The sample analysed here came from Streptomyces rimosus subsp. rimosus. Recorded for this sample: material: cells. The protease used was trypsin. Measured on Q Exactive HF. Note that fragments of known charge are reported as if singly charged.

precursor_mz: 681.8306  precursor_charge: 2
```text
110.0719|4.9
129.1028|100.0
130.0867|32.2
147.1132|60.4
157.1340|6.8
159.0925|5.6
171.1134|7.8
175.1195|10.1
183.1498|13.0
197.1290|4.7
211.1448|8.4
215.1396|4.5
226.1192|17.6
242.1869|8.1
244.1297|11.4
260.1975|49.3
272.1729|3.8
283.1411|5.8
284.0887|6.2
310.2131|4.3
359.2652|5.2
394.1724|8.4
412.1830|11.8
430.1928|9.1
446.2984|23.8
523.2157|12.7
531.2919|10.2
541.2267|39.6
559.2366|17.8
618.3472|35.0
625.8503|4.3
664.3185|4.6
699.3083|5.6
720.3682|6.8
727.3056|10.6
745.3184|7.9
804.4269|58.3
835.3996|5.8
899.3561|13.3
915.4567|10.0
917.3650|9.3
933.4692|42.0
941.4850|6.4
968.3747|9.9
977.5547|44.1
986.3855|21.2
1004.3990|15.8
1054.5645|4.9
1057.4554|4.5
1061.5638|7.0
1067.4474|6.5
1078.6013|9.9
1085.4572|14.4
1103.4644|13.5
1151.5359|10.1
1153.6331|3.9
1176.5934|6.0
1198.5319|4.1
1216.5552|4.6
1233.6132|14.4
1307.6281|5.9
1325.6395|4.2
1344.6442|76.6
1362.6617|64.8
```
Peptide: EGDKEWGDSVLK
Estimated confidence: 99%
PTMs: none
Chemical formula: C59H91N15O22
Monoisotopic mass: 1361.6463 Da
Matched intensity: 69%
Protein match: Elongation factor Tu (tuf2, A0ABY3Z539)
Protein positions: 182-193
Protein's organism: Streptomyces rimosus
Residues the ladder does not order: G7-D8
Peak annotations: 129.1028 y(1)-H2O, 1362.6617 prec, 147.1132 y(1), 804.4269 y(7), 260.1975 y(2), 933.4692 y(8), 541.2267 b(5)-H2O, 618.3472 y(6), 130.0867 y(1)-NH3, 446.2984 y(4), 986.3855 b(9)-H2O, 559.2366 b(5), 1004.3990 b(9), 1085.4572 b(10)-H2O, 1233.6132 y(11), 1103.4644 b(10), 899.3561 b(8)-H2O, 412.1830 b(4)-H2O, 244.1297 internal DK, 727.3056 b(6)-H2O, 531.2919 y(9)++, 915.4567 y(8)-H2O, 917.3650 b(8), 430.1928 b(4), 242.1869 y(2)-H2O, 745.3184 b(6), 1061.5638 y(9), 284.0887 b(3)-H2O, 1176.5934 y(10), 159.0925 Imm-W, 359.2652 y(3), 1216.5552 b(11), 1198.5319 b(11)-H2O